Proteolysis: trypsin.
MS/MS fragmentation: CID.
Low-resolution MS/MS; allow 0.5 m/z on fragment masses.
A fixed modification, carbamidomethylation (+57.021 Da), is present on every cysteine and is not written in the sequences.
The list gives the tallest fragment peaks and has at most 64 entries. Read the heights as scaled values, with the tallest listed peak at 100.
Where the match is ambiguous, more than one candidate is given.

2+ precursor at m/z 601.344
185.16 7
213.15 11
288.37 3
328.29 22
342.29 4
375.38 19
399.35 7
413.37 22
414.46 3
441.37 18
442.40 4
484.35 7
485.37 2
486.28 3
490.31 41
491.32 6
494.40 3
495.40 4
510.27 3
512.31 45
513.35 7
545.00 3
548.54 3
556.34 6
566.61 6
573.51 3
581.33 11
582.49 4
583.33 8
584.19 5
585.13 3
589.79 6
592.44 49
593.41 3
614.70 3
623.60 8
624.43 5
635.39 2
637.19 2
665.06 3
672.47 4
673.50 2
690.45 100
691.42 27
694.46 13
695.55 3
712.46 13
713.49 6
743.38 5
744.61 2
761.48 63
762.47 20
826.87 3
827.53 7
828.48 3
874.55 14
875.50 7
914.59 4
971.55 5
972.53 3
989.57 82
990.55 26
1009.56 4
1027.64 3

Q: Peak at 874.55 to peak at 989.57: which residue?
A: Between the peaks lies a gap of 115.02, matching aspartate (D), for which the residue mass is 115.03.

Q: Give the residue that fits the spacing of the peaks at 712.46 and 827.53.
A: The match is aspartate (D): gap 115.07, residue mass 115.03.

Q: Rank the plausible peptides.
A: IVDLASLDSIR
Certainty: 99%
Next best: none

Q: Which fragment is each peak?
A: 690.45 y6 | 989.57 y9 | 761.48 y7 | 592.44 p-H2O²⁺ | 512.31 b5 | 490.31 y4 | 691.42 y6+i | 990.55 y9+i | 328.29 b3 | 413.37 a4 | 762.47 y7+i | 375.38 y3 | 441.37 b4 | 874.55 y8 | 712.46 b7 | 694.46 b7-H2O | 213.15 b2 | 581.33 b6-H2O | 185.16 a2 | 827.53 b8 | 484.35 a5 | 513.35 b5+i | 875.50 y8+i | 491.32 y4+i | 713.49 b7+i | 971.55 y9-H2O | 743.38 y7-H2O | 582.49 b6-H2O+i | 1009.56 b10-H2O | 914.59 b9 | 672.47 y6-H2O | 442.40 b4+i | 828.48 b8+i | 695.55 b7-H2O+i | 494.40 b5-H2O | 1027.64 b10 | 288.37 y2

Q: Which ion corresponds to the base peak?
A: Peak at m/z 690.45, assigned y6: the last 6 residues (SLDSIR), charge 1+.

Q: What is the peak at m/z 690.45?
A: The peak at m/z 690.45 belongs to y6, i.e. the last 6 residues (SLDSIR), charge 1+.

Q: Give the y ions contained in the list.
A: y2, y3, y4, y6, y7, y8 and y9.